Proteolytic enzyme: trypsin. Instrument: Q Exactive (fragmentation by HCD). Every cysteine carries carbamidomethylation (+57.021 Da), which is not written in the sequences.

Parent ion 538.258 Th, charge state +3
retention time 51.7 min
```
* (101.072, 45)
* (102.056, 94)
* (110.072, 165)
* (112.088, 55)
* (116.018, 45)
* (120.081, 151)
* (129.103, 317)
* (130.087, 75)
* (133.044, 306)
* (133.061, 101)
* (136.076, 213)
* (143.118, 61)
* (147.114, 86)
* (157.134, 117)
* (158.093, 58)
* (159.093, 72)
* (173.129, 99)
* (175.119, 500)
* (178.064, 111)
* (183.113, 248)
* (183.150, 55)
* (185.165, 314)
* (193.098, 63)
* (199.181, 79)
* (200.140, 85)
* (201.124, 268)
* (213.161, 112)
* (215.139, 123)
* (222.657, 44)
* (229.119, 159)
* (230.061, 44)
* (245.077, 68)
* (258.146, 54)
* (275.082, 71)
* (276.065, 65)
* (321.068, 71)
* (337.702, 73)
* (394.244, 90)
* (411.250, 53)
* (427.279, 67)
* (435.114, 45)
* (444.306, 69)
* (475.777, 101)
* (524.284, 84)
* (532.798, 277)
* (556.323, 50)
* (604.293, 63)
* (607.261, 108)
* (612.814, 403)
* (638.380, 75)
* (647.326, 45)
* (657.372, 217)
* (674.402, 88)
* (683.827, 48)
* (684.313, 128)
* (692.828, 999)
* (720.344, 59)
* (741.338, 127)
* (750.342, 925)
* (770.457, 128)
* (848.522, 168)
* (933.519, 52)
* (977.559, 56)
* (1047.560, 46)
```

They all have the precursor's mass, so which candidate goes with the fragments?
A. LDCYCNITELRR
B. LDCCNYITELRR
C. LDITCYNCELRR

Best fit: B
The b and y ion matches total 10 for A, 12 for B and 6 for C.

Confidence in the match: 0.99
Peaks accounted for:
ion	m/z
E immonium	102.056
R-NH3 immonium	112.088
C(cam) immonium	133.044
Y immonium	136.076
y1-NH3	158.093
y1	175.119
a2	201.124
internal IT	215.139
y3 2+	222.657
b2	229.119
internal CN	275.082
internal DC	276.065
internal CC	321.068
y5 2+	337.702
y6 2+	394.244
y3-NH3	427.279
internal CCN	435.114
y3	444.306
y7 2+	475.777
y8-NH3 2+	524.284
y8 2+	532.798
y4-NH3	556.323
y9 2+	612.814
y5-NH3	657.372
y5	674.402
y10-H2O 2+	683.827
y10-NH3 2+	684.313
y10 2+	692.828
y11-H2O 2+	741.338
y11 2+	750.342
y6-NH3	770.457
y7-NH3	933.519
y8-NH3	1047.560